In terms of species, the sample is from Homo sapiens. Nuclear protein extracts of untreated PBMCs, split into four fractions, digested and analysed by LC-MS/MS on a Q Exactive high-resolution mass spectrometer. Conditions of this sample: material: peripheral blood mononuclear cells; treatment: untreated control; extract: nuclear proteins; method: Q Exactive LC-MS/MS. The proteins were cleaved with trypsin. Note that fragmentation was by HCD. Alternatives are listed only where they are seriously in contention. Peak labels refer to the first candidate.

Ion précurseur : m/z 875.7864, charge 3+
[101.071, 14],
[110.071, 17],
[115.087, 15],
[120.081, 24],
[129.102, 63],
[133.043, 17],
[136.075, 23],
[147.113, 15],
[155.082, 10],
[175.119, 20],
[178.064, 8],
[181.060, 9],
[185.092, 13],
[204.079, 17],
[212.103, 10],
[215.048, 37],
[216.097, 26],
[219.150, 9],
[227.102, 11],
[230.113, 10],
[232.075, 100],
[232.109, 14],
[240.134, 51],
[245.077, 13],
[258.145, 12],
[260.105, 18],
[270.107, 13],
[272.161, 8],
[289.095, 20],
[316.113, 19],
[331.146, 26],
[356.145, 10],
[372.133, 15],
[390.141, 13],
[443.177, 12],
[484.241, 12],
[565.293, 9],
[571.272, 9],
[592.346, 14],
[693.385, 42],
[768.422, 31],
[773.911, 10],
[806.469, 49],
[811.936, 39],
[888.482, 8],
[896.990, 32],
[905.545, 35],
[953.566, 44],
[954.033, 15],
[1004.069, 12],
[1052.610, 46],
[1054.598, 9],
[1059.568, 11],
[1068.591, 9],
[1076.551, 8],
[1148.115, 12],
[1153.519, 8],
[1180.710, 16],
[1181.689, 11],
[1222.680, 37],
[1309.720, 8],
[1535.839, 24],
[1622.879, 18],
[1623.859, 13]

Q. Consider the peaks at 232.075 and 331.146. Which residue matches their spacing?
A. Observed 99.071, residue mass 99.068, matched to valine (V).

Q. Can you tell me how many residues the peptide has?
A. The peptide has 23 residues.

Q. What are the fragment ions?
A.
y1+	147.113
y5+	592.346
y6+	693.385
y7+	806.469
y8+	905.545
y9+	1052.610
y10+	1180.710
y13+	1535.839
y13++	768.422
y14+	1622.879
y14++	811.936
y16++	896.990
y18++	1004.069
y20++	1148.115
b2+	232.075
b3+	331.146
y1-H2O+	129.102
y16-NH3++	888.482
y19-NH3++	1059.568
a2+	204.079
int. SP	185.092
int. QT-H2O	212.103
int. PE	227.102
int. QT	230.113
int. C[Carbamidomethyl]V-CO	232.109
int. EK-H2O	240.134
int. EK	258.145
int. C[Carbamidomethyl]V	260.105
int. TLG	272.161
int. C[Carbamidomethyl]Q	289.095
int. PEE	356.145
int. C[Carbamidomethyl]QT-H2O	372.133
int. C[Carbamidomethyl]QT	390.141
int. SPEE	443.177
int. PEEK	484.241
Q immonium	101.071
F immonium	120.081
C(cam) immonium	133.043

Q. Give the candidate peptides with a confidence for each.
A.
1. AC[Carbamidomethyl]VC[Carbamidomethyl]QTLGISPEEKFVITTTSRK (prob. 99%)